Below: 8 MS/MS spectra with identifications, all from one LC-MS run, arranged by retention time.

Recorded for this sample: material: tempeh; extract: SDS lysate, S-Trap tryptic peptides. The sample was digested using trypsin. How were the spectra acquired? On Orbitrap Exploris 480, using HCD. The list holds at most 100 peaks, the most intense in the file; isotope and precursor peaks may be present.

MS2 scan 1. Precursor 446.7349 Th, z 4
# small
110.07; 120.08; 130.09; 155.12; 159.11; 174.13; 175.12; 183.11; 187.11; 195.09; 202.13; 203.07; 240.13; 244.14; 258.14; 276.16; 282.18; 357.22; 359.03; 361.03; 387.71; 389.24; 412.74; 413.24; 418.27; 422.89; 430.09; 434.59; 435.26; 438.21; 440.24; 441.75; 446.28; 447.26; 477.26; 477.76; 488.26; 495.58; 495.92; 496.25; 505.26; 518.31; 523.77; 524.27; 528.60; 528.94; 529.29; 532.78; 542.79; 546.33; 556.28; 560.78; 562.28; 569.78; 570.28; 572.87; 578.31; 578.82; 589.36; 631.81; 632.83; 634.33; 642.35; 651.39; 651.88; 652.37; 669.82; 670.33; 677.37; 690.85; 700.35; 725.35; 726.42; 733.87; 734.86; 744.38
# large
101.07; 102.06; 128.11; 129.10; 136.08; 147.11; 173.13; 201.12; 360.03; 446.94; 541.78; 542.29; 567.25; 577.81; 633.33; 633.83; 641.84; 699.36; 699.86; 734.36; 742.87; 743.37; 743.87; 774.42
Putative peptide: VTVSDQGENKHSLLEK, 0.99
Marked peaks: [(101.07, "immonium Q"), (102.06, "immonium E"), (110.07, "immonium H"), (129.10, "y1-18"), (130.09, "y1-17"), (147.11, "y1"), (159.11, "internal-VS-28"), (173.13, "a2"), (174.13, "a2 M+1"), (183.11, "b2-18"), (187.11, "internal-VS"), (201.12, "b2"), (202.13, "b2 M+1"), (203.07, "internal-SD"), (258.14, "y2-18"), (276.16, "y2"), (282.18, "b3-18"), (389.24, "y3"), (495.58, "y13^3+"), (495.92, "y13^3+ M+1"), (496.25, "y13^3+ M+2"), (528.60, "y14^3+"), (528.94, "y14^3+ M+1"), (562.28, "y15^3+"), (577.81, "y10^2+"), (578.31, "y10^2+ M+1"), (578.82, "y10^2+ M+2"), (589.36, "y5"), (632.83, "y11-18^2+"), (633.33, "y11-17^2+"), (633.83, "y11-17^2+ M+1"), (634.33, "y11-17^2+ M+2"), (641.84, "y11^2+"), (642.35, "y11^2+ M+1"), (690.85, "y12-17^2+"), (699.36, "y12^2+"), (699.86, "y12^2+ M+1"), (700.35, "y12^2+ M+2"), (726.42, "y6"), (733.87, "y13-18^2+"), (734.36, "y13-17^2+"), (734.86, "y13-17^2+ M+1"), (742.87, "y13^2+"), (743.37, "y13^2+ M+1"), (743.87, "y13^2+ M+2"), (744.38, "y13^2+ M+3")]

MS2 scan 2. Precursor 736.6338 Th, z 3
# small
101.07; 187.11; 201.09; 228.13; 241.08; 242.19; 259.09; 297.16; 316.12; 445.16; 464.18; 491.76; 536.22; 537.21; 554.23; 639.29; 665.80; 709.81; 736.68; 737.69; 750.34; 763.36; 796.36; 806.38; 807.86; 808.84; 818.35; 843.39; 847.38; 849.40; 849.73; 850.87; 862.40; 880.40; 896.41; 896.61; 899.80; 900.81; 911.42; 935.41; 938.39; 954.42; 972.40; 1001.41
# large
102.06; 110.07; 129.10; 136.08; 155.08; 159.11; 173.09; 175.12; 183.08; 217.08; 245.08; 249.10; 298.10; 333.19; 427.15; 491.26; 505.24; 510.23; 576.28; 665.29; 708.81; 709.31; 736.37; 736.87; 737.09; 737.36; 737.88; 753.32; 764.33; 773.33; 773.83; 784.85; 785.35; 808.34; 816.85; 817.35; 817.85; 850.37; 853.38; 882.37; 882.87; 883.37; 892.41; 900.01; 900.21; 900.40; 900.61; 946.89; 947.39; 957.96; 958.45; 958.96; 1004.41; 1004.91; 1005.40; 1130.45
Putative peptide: EADEMSESAKETM[Oxidation]NEGYDR, 0.99
Marked peaks: [(102.06, "a1"), (136.08, "immonium Y"), (173.09, "a2"), (175.12, "y1"), (183.08, "b2-18"), (201.09, "b2"), (217.08, "internal-SE"), (245.08, "internal-DE"), (298.10, "b3-18"), (316.12, "b3"), (427.15, "b4-18"), (445.16, "b4"), (464.18, "internal-NEGY"), (510.23, "y4"), (665.29, "y11^2+"), (665.80, "y11^2+ M+1"), (708.81, "y12^2+"), (709.31, "y12^2+ M+1"), (709.81, "y12^2+ M+2"), (753.32, "y6"), (764.33, "y13-18^2+"), (773.33, "y13^2+"), (773.83, "y13^2+ M+1"), (784.85, "y14-64^2+"), (785.35, "y14-64^2+ M+1"), (808.34, "y14-17^2+"), (808.84, "y14-17^2+ M+1"), (816.85, "y14^2+"), (817.35, "y14^2+ M+1"), (817.85, "y14^2+ M+2"), (818.35, "y14^2+ M+3"), (850.37, "y15-64^2+"), (850.87, "y15-64^2+ M+1"), (882.37, "y15^2+"), (882.87, "y15^2+ M+1"), (883.37, "y15^2+ M+2"), (946.89, "y16^2+"), (947.39, "y16^2+ M+1"), (972.40, "y17-64^2+"), (1001.41, "y8"), (1004.41, "y17^2+"), (1004.91, "y17^2+ M+1"), (1005.40, "y17^2+ M+2"), (1130.45, "y9")]

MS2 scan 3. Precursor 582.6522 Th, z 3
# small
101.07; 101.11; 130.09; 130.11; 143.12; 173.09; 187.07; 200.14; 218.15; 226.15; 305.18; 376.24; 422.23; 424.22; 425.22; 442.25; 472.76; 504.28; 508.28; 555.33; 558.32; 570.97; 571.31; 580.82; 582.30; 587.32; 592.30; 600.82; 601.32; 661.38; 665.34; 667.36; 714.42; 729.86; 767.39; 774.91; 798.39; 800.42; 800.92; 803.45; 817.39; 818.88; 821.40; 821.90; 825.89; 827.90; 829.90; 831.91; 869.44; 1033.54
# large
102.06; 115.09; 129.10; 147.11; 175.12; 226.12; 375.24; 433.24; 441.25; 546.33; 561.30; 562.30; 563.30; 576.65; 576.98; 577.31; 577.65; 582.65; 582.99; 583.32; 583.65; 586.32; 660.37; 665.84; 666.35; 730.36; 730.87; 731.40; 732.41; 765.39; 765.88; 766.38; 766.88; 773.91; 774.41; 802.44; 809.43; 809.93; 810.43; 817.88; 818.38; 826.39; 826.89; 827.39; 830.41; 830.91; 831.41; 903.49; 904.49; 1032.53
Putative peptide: KAGESIKETAANIGASAK, 0.99
Marked peaks: [(101.11, "a1"), (102.06, "immonium E"), (129.10, "y1-18"), (130.09, "y1-17"), (130.11, "y1-18 M+1"), (147.11, "y1"), (200.14, "b2"), (218.15, "y2"), (305.18, "y3"), (422.23, "b8^2+"), (433.24, "y5"), (472.76, "b9^2+"), (508.28, "b10^2+"), (546.33, "y6"), (558.32, "a6"), (576.65, "prec-18^3+"), (576.98, "prec-17^3+"), (577.31, "prec-17^3+ M+1"), (577.65, "prec-17^3+ M+2"), (580.82, "y12^2+"), (582.65, "prec^3+"), (582.99, "prec^3+ M+1"), (583.32, "prec^3+ M+2"), (583.65, "prec^3+ M+3"), (586.32, "b6"), (587.32, "b6 M+1"), (592.30, "b12-17^2+"), (600.82, "b12^2+"), (601.32, "b12^2+ M+1"), (660.37, "y7"), (661.38, "y7 M+1"), (714.42, "b7"), (731.40, "y8"), (732.41, "y8 M+1"), (765.39, "y16-17^2+"), (773.91, "y16^2+"), (774.41, "y16^2+ M+1"), (774.91, "y16^2+ M+2"), (800.42, "b17^2+"), (800.92, "b17^2+ M+1"), (802.44, "y9"), (803.45, "y9 M+1"), (809.43, "y17^2+"), (809.93, "y17^2+ M+1"), (810.43, "y17^2+ M+2"), (903.49, "y10"), (904.49, "y10 M+1"), (1032.53, "y11"), (1033.54, "y11 M+1")]
Looks chimeric with: KPSQPQEAEERPSEGIGETVR/4 at m/z 581.79, with y1 175.12, b2 226.15, y3 375.24, b4 441.25, y4 504.28, y5 561.30

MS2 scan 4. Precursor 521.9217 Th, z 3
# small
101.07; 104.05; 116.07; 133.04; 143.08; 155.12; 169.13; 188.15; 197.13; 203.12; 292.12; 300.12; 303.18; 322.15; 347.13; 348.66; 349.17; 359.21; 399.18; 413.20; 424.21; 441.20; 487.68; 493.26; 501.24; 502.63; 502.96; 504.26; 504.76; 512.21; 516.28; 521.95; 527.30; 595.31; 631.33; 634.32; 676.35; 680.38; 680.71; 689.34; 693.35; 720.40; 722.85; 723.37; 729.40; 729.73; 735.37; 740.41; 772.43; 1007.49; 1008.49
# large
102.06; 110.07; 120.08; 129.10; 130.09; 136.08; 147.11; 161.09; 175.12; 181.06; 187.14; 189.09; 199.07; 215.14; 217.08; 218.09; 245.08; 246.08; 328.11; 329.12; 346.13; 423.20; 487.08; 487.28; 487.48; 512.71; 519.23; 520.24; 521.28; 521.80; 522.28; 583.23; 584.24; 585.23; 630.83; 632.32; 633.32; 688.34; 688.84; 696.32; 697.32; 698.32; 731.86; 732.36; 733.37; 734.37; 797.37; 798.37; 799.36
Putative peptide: TSDAEREVAELSEK, 0.90
Marked peaks: [(102.06, "immonium E"), (129.10, "y1-18"), (130.09, "y1-17"), (147.11, "y1"), (161.09, "a2"), (189.09, "b2"), (595.31, "y10^2+"), (630.83, "y11^2+"), (631.33, "y11^2+ M+1"), (676.35, "y6"), (688.34, "y12^2+"), (688.84, "y12^2+ M+1"), (689.34, "y12^2+ M+2"), (722.85, "y13-18^2+"), (731.86, "y13^2+"), (732.36, "y13^2+ M+1")]

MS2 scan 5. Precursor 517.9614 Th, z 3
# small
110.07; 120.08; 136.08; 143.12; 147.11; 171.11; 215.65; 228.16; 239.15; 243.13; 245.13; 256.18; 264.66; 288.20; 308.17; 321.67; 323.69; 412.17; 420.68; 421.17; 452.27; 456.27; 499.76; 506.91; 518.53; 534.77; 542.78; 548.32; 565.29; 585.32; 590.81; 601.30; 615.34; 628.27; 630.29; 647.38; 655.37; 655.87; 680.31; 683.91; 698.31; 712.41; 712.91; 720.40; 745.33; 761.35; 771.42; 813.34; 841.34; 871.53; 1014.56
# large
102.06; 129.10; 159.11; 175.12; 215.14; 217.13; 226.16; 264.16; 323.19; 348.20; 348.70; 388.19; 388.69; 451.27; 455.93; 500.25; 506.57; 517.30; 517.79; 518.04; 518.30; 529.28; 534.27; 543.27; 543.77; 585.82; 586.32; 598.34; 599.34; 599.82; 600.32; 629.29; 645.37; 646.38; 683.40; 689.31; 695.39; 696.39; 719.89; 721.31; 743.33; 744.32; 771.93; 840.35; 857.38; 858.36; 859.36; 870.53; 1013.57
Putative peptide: IEAPKPSLTPEELK, 0.90
Marked peaks: [(102.06, "immonium E"), (129.10, "y1-18"), (147.11, "y1"), (215.14, "a2"), (243.13, "b2"), (308.17, "y5^2+"), (615.34, "y5"), (655.37, "y12^2+"), (655.87, "y12^2+ M+1"), (719.89, "y13^2+"), (720.40, "y13^2+ M+1")]
Looks chimeric with: VREDENNPFYLR/3 at m/z 517.92, with y1 175.12, b2 256.18, y2 288.20, y3 451.27, b4 500.25, y4 598.34, b5 629.29, y5 695.39, b6 743.33, b7 857.38

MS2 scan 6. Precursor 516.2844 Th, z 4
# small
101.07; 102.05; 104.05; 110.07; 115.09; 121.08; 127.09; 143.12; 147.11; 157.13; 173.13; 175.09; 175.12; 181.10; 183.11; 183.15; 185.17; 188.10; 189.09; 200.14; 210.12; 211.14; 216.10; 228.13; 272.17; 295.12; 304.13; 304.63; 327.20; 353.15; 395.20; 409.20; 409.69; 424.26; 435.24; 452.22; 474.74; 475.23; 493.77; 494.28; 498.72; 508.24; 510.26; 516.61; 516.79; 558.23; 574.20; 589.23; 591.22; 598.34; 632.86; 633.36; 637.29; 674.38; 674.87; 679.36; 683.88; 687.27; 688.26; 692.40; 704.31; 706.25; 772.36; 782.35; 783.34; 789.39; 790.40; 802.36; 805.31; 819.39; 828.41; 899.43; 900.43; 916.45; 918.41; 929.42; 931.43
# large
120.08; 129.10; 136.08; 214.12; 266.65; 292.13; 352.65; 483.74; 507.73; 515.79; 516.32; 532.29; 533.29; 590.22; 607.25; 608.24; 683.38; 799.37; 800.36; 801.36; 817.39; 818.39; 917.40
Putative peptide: SEKLARPVLGGSSTFPYPR, 0.90
Marked peaks: [(102.05, "immonium E"), (120.08, "immonium F"), (121.08, "immonium F M+1"), (136.08, "immonium Y"), (175.12, "y1"), (189.09, "a2"), (228.13, "internal-LGG"), (266.65, "y4^2+"), (272.17, "y2"), (327.20, "internal-VLGG"), (424.26, "internal-PVLGG"), (435.24, "y3"), (532.29, "y4"), (533.29, "y4 M+1"), (598.34, "b12^2+"), (632.86, "b13-18^2+"), (633.36, "b13-18^2+ M+1"), (679.36, "y5"), (683.38, "b14-18^2+"), (683.88, "b14-18^2+ M+1"), (692.40, "b14^2+")]

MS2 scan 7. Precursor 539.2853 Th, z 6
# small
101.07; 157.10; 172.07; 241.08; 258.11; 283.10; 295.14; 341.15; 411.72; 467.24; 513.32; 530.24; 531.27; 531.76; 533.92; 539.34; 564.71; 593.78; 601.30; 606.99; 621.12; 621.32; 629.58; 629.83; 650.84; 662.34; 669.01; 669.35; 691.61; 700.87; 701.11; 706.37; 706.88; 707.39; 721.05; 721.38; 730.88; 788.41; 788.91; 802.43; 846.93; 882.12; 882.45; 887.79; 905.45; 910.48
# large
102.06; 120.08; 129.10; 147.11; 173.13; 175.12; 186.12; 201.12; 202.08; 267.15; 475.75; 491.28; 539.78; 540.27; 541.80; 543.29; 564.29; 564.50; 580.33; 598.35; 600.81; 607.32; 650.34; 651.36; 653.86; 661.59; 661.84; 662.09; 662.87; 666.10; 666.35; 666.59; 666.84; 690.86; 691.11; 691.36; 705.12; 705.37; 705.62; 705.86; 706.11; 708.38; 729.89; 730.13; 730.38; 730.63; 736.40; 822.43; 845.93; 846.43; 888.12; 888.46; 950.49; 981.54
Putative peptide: ISNVGVEQDKGVSVKDYLVDKLRPGDEDR, 0.90
Marked peaks: [(101.07, "immonium Q"), (102.06, "immonium E"), (173.13, "a2"), (175.12, "y1"), (201.12, "b2"), (543.29, "y9^2+"), (564.29, "b11^2+"), (600.81, "y10^2+"), (601.30, "y10^2+ M+1"), (606.99, "b17^3+"), (607.32, "b17^3+ M+1"), (650.34, "y11^2+"), (650.84, "y11^2+ M+1"), (669.01, "y17^3+"), (706.88, "b14^2+"), (707.39, "b14^2+ M+1"), (721.05, "y19^3+"), (721.38, "y19^3+ M+1"), (788.41, "y13^2+"), (788.91, "y13^2+ M+1"), (845.93, "y14^2+"), (846.43, "y14^2+ M+1"), (846.93, "y14^2+ M+2"), (887.79, "y23^3+"), (888.12, "y23^3+ M+1"), (888.46, "y23^3+ M+2"), (950.49, "y16-18^2+")]

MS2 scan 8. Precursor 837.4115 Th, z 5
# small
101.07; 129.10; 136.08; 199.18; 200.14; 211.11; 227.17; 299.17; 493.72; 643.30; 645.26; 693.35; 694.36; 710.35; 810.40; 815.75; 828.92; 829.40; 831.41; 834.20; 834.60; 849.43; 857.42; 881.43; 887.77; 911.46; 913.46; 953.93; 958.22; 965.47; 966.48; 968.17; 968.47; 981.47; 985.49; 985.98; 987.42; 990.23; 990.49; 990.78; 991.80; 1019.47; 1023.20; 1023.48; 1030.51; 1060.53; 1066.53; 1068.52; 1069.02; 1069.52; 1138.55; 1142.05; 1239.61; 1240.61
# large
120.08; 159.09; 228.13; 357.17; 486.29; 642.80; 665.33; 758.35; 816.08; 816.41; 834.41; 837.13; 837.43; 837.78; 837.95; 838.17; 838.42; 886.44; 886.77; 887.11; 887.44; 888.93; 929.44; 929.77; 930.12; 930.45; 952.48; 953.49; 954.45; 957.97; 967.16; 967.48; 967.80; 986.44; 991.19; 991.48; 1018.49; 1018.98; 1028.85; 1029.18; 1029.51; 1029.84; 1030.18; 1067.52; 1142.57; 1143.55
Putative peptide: LNEC[Carbamidomethyl]QLNNLNALEPDHRVESEGGLIQTWNSQHPELK, 0.90
Marked peaks: [(101.07, "immonium Q"), (129.10, "y1-18"), (159.09, "immonium W"), (200.14, "a2"), (211.11, "b2-17"), (228.13, "b2"), (299.17, "internal-LNA"), (357.17, "b3"), (486.29, "y4"), (645.26, "b5"), (758.35, "b6"), (815.75, "y21^3+"), (816.08, "y21^3+ M+1"), (816.41, "y21^3+ M+2"), (886.44, "y23^3+"), (886.77, "y23^3+ M+1"), (887.11, "y23^3+ M+2"), (887.44, "y23^3+ M+3"), (929.44, "y24^3+"), (929.77, "y24^3+ M+1"), (952.48, "y8"), (953.49, "y17-18^2+"), (967.16, "y25^3+"), (986.44, "b8"), (1018.49, "y18-17^2+"), (1028.85, "y27^3+"), (1029.18, "y27^3+ M+1"), (1029.51, "y27^3+ M+2"), (1029.84, "y27^3+ M+3"), (1066.53, "y28^3+"), (1067.52, "y19-18^2+"), (1138.55, "y9"), (1142.57, "y30^3+"), (1239.61, "y10"), (1240.61, "y10 M+1")]